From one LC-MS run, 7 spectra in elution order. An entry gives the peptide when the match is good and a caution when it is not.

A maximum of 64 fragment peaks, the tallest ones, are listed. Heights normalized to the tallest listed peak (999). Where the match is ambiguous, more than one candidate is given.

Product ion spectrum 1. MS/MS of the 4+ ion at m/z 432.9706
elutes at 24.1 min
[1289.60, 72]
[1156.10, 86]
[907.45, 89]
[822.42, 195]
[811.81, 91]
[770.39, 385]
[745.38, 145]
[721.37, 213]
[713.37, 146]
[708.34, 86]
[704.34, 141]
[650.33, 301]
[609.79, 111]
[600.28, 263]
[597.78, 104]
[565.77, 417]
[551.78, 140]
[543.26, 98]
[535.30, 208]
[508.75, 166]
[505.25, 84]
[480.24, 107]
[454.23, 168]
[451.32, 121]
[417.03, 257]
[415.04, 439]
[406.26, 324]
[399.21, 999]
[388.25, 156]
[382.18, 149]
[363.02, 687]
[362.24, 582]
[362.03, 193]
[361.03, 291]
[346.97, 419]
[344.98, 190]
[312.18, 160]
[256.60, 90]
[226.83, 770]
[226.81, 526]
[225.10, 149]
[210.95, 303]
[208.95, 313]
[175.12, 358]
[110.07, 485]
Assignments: y(1) at 175.12 | y(2) at 312.18 | y(3) at 399.21 | y(6) at 713.37 | y(7) at 770.39 | y(8) at 907.45 | y(8)^2 at 454.23 | y(11)^2 at 597.78 | b(1) at 406.26 | b(2) at 535.30 | b(3) at 650.33 | b(4) at 721.37 | b(5) at 822.42 | b(6)^2 at 480.24 | b(7)^2 at 508.75 | b(8)^2 at 565.77 | y(3)-NH3 at 382.18 | b(4)-NH3 at 704.34 | b(9)-H2O^2 at 600.28 | internal SH at 225.10 | H immonium at 110.07
Sequence: (tmtpro)-TQ(deam)DATHGNSLSHR (near certain, 99%)
Chemical formula: C64[13C]7H114N22[15N]2O26
Calculated monoisotopic mass: 1727.8512 Da
Intensity explained: 47%
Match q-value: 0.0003
Order not shown by the fragments: S9-L10

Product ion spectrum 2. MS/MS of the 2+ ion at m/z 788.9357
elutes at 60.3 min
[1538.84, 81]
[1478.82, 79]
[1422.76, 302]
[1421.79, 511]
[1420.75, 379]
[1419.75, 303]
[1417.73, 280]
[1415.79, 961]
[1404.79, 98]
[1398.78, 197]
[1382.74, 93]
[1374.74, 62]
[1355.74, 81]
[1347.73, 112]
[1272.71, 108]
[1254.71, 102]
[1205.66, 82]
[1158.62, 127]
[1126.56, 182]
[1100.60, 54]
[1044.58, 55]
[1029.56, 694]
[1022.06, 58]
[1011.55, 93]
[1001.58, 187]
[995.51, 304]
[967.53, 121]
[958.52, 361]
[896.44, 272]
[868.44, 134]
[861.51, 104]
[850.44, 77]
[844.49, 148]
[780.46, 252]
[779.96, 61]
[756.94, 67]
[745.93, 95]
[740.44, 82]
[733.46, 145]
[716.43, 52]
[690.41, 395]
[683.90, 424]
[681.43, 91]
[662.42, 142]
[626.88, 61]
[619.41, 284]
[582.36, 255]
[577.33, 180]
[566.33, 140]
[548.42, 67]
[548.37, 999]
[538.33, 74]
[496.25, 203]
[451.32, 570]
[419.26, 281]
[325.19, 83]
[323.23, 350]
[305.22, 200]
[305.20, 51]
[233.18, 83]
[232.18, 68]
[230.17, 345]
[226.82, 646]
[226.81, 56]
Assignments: y(1) at 451.32 | y(2) at 582.36 | y(3) at 681.43 | y(6) at 1011.55 | y(7) at 1158.62 | b(1) at 419.26 | b(2) at 566.33 | b(5) at 896.44 | b(6) at 995.51 | b(7) at 1126.56 | a(2) at 538.33 | a(5) at 868.44 | cleaved tag at 305.22
Sequence: (tmtpro)-NFSS(fo)QVMK(tmtpro) (toss-up, 45%); (tmtpro)-NFS(fo)SQVMK(tmtpro) (toss-up, 40%)
Too few site-determining ions to place the modification firmly.

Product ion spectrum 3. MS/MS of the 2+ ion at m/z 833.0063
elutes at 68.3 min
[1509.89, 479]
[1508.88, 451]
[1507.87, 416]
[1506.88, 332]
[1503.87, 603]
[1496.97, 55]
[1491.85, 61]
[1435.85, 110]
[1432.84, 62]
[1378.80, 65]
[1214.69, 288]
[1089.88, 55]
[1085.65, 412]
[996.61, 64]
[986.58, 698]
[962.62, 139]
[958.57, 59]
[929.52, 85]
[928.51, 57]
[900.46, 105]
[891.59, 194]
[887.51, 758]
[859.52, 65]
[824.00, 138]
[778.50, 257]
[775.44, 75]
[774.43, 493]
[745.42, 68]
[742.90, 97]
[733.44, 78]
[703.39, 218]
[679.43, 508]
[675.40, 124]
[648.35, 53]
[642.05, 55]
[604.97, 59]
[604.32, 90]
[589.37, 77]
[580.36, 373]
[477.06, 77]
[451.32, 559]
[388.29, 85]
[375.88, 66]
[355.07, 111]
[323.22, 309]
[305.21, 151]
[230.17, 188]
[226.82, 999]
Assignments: y(1) at 451.32 | y(2) at 580.36 | y(3) at 679.43 | y(4) at 778.50 | y(5) at 891.59 | y(6) at 962.62 | b(3) at 604.32 | b(4) at 703.39 | b(5) at 774.43 | b(6) at 887.51 | b(7) at 986.58 | b(8) at 1085.65 | b(9) at 1214.69 | a(4) at 675.40 | a(6) at 859.52 | precursor-H2O^2 at 824.00 | cleaved tag at 305.21
Sequence: (tmtpro)-Q(-nh3)STVALVVEK(tmtpro) (likely, 70%)

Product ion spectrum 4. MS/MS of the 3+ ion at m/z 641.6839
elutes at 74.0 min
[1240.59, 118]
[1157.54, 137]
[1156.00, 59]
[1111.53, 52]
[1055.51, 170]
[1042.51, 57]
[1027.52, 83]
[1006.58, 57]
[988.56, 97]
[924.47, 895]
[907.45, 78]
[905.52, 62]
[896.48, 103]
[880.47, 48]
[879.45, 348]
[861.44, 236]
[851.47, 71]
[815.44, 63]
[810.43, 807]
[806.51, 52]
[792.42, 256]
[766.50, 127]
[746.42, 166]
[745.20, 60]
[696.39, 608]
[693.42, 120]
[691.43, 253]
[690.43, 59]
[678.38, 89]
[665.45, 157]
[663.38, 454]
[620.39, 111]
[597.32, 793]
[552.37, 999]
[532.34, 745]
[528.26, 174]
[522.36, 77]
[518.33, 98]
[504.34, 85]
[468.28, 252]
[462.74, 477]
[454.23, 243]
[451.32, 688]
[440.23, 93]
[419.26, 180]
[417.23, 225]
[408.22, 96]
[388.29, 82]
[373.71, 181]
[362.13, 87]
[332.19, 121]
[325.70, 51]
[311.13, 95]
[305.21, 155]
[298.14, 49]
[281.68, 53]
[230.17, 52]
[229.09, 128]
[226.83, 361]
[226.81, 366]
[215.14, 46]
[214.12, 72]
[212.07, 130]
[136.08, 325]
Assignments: y(1) at 451.32 | y(2) at 552.37 | y(3) at 665.45 | y(4) at 766.50 | b(1) at 419.26 | b(2) at 532.34 | b(3) at 663.38 | b(4) at 792.42 | b(5) at 879.45 | b(6) at 1042.51 | b(7) at 1157.54 | b(5)-H2O at 861.44 | b(8)-H2O at 1240.59 | a(2) at 504.34 | a(5) at 851.47 | Y immonium at 136.08 | cleaved tag at 305.21
Sequence: (tmtpro)-NLMT(fo)SYDTLTK(tmtpro) (toss-up, 50%); (tmtpro)-NLMTS(fo)YDTLTK(tmtpro) (toss-up, 40%)
Too few site-determining ions to place the modification firmly.

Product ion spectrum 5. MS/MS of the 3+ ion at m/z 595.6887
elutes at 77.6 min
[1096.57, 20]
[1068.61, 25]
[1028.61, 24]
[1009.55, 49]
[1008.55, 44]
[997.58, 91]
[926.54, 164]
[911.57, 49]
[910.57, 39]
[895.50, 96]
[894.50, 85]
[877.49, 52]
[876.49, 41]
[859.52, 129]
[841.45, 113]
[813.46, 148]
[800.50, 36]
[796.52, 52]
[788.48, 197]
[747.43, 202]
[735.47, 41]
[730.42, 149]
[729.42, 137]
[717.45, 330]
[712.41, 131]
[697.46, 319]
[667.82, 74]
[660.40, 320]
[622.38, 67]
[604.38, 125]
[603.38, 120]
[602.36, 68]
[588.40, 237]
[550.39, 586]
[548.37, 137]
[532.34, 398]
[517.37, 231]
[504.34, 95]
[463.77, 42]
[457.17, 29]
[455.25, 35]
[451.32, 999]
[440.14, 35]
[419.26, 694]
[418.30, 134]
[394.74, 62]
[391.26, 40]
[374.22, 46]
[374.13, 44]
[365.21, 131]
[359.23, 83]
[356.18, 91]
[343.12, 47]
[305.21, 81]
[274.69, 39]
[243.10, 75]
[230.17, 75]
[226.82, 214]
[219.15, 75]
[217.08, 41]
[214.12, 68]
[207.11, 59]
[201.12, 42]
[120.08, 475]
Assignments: y(6) at 602.36 | y(8) at 730.42 | y(9) at 813.46 | y(10) at 926.54 | y(10)^2 at 463.77 | y(11) at 997.58 | y(12) at 1068.61 | b(1) at 418.30 | b(2) at 517.37 | b(3) at 588.40 | b(4) at 717.45 | b(5) at 788.48 | b(6) at 859.52 | y(8)-H2O at 712.41 | cleaved tag at 305.21
Sequence: (tmtpro)-LVAEAALT(-h2o)GAGTGVIR (very likely, 85%)
Chemical formula: C73[13C]7H138N20[15N]2O23
Calculated monoisotopic mass: 1784.0481 Da
Intensity explained: 24%
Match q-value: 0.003
Order not shown by the fragments: G9-A10, G11-R16

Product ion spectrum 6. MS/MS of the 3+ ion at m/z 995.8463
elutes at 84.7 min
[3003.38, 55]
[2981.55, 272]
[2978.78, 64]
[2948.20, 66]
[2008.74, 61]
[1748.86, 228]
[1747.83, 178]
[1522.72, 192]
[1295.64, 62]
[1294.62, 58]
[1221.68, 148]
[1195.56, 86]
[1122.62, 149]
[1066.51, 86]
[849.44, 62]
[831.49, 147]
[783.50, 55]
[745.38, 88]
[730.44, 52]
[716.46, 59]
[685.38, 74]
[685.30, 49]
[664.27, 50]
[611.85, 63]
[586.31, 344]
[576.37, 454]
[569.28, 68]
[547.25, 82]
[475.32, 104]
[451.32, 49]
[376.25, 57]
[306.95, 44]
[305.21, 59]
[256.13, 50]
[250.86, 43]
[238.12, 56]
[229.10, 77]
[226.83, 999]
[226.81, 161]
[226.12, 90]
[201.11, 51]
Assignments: y(4) at 586.31 | y(5) at 685.38 | y(8) at 1066.51 | y(9) at 1195.56 | y(10) at 1294.62 | y(12) at 1522.72 | b(1) at 376.25 | b(2) at 475.32 | b(3) at 576.37 | b(5) at 730.44 | b(6) at 831.49 | b(8) at 1122.62 | b(9) at 1221.68 | y(4)-NH3 at 569.28 | internal TPG-H2O at 238.12 | internal TPG at 256.13 | internal PGTYQ at 547.25 | cleaved tag at 305.21 | y(10) iso1 at 1295.64
Sequence: (tmtpro)-AVTPGTYQVP(ox)QPMVESMYVPQWR at M+1 (likely, 65%); (tmtpro)-AVTPGTYQVPQPM(ox)VESMYVPQWR at M+1 (long shot, 25%)
Too few site-determining ions to place the modification firmly.

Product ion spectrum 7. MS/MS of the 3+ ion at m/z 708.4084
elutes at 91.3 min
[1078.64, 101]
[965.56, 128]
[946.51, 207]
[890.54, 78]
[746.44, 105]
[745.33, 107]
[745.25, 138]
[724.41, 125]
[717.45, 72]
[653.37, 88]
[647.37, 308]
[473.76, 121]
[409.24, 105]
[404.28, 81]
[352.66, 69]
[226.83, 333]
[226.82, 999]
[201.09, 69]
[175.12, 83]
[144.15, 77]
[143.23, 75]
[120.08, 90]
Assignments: y(1) at 175.12 | y(5) at 653.37 | y(6) at 724.41 | y(8) at 965.56 | y(9) at 1078.64 | b(1) at 404.28 | b(3) at 647.37 | b(4) at 746.44 | b(6) at 946.51
Sequence: (tmtpro)-VN(deam)QVAEVLQLAHLLDR (toss-up, 55%); (tmtpro)-VNQ(deam)VAEVLQLAHLLDR (toss-up, 45%)
Too few site-determining ions to place the modification firmly.

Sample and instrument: The proteins had been digested by trypsin. Mass spectrometer used: Orbitrap Fusion Lumos.